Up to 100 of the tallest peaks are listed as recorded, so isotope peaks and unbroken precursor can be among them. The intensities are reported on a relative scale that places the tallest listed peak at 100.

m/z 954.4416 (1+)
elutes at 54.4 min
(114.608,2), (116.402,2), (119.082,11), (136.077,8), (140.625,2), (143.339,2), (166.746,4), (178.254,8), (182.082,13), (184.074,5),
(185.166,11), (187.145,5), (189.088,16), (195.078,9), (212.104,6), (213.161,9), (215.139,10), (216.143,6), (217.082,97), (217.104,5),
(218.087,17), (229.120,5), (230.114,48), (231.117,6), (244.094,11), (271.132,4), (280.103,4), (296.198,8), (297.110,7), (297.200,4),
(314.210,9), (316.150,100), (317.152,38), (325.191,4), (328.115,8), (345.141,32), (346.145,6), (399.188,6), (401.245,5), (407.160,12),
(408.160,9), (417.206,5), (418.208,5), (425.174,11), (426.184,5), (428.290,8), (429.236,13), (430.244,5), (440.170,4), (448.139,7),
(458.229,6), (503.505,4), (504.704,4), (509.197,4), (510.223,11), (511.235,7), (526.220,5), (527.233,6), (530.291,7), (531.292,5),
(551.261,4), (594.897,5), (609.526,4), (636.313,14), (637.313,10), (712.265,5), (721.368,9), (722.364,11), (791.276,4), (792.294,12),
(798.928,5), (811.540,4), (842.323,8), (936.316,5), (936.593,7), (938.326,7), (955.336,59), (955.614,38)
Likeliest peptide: SEVITQDY
Confidence in the match: confident
Chemical formula: C41H63N9O17
Theoretical neutral mass: 953.4342 Da
Error: +0.1 ppm
Explained intensity: 46%
Bond coverage: 6 of 7
Neutral mass: 953.434 Da
Order not fixed by the main ion series: S1-E2
Peak identities:
imm. Y	136.077
y1	182.082
a2	189.088
b2	217.082
b2 isotope	218.087
internal VIT-H2O	296.198
y2	297.110
internal VIT	314.210
b3	316.150
b3 isotope	317.152
internal TQD	345.141
internal TQD isotope	346.145
a4	401.245
y3-H2O	407.160
y3	425.174
b4	429.236
internal ITQD	458.229
y4-NH3	509.197
y4	526.220
b5	530.291
b5 isotope	531.292

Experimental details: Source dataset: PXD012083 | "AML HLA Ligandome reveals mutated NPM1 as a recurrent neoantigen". Species of origin: Homo sapiens. Conditions of this sample: clinical group: acute myeloid leukemia; extract: HLA-bound peptides (immunoprecipitation). Keep in mind that nobody digested this sample with a protease before measuring it. The spectra were recorded with HCD fragmentation.